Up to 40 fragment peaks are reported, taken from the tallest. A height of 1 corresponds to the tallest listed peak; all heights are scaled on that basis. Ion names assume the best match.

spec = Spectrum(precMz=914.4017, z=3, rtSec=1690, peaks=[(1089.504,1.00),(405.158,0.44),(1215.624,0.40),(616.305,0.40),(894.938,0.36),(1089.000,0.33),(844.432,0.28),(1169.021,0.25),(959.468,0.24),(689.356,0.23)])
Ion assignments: no assignments
Proposed peptide: no confident match

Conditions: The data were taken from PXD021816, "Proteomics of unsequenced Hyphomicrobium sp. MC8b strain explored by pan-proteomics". The specimen is from Hyphomicrobium sp. MC8b. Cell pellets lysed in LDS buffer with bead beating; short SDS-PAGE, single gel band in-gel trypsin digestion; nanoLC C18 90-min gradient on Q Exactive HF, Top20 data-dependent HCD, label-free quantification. Experimental condition: strain: MC8b; material: cells; medium: mineral minimal medium; time: exponential phase; genome: PRJEB40967. The protein sample was treated with trypsin for digestion. These spectra were measured on Q Exactive HF.